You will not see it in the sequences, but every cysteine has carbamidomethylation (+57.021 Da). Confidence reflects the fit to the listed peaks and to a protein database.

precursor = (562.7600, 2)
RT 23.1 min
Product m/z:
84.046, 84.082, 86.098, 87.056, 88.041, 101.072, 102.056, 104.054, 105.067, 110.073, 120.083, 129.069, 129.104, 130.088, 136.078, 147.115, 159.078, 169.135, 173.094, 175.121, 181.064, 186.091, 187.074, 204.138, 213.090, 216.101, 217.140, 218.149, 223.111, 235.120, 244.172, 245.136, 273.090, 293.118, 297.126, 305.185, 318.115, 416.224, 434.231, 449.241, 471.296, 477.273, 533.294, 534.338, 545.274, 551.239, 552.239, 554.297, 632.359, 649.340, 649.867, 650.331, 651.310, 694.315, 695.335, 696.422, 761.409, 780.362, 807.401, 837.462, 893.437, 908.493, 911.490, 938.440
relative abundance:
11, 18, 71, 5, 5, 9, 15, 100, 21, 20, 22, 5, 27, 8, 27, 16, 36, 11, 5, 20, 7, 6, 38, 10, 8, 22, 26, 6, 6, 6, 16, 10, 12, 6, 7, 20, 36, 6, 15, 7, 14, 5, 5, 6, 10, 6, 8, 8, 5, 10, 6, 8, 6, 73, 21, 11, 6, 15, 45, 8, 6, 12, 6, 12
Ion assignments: y1+ (147.12), y2+ (204.14), y3+ (305.19), y4+ (434.23), y6+ (694.32), y7+ (807.40), y8+ (938.44), b2+ (187.07), b3+ (318.12), y1-H2O+ (129.10), y1-NH3+ (130.09), y4-H2O+ (416.22), a1+ (88.04), a2+ (159.08), int. MI-CO (217.14), int. MI (245.14), imm E-H2O (84.05), imm K-NH3 (84.08), imm L/I (86.10), imm E (102.06), imm M (104.05)
Candidate sequences:
#1 DAMIMEETGK (99%)
PTMs: none
Monoisotopic mass: 1123.4889 Da
Mass error: +14.7 ppm
Intensity explained: 58%
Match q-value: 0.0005
Protein: Proliferation-associated protein 2G4 (PA2G4, Q9UQ80)
Protein's organism: Homo sapiens
Cleavage: one end was not made by the enzyme
Order taken from the database: D1-A2, M5-E6

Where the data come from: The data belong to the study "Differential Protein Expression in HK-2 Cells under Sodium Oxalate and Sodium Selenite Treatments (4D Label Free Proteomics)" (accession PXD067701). The biological material was derived from Homo sapiens. The sample: strain: HK-2; material: cells. Proteins were cut into peptides with trypsin. Data were collected with HCD fragmentation on Q Exactive.